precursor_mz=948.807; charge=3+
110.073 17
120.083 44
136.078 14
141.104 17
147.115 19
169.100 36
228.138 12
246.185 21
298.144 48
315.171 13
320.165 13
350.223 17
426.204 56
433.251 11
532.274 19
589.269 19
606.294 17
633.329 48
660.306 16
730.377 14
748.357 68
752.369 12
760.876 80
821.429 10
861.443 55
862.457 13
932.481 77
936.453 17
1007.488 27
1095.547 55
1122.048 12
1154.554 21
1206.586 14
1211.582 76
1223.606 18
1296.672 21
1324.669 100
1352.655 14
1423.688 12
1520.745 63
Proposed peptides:
1. VLHPMGWDAFGLPAEQYAIDTGNDVK - very strong, 99%
Explained intensity: 91%; Bonds covered: 17 of 25; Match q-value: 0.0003; Species: Brochothrix thermosphacta; Neutral mass: 2843.399 Da; Order not fixed by the main ion series: V1-H3, P4-W7, T21-D24
Fragment assignments: 147.12 -> y1, 246.19 -> y2, 633.33 -> y6, 748.36 -> y7, 861.44 -> y8, 932.48 -> y9, 1095.55 -> y10, 1223.61 -> y11, 1352.66 -> y12, 1423.69 -> y13, 1520.75 -> y14, 760.88 -> y14^2, 350.22 -> b3, 821.43 -> b7, 936.45 -> b8, 1007.49 -> b9, 1154.55 -> b10, 1211.58 -> b11, 606.29 -> b11^2, 1324.67 -> b12, 1206.59 -> y11-17, 752.37 -> y14-17^2, 1296.67 -> a12, 141.10 -> int PA-28, 169.10 -> int PA, 298.14 -> int PAE, 426.20 -> int PAEQ, 589.27 -> int PAEQY, 660.31 -> int PAEQYA, 110.07 -> imm. H, 120.08 -> imm. F, 136.08 -> imm. Y

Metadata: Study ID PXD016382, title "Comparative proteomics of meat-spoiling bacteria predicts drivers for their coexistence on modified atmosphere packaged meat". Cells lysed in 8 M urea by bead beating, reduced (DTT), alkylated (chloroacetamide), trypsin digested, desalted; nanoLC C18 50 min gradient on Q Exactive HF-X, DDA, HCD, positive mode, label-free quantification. The protein sample was treated with trypsin for digestion. These are HCD spectra acquired on Q Exactive HF-X.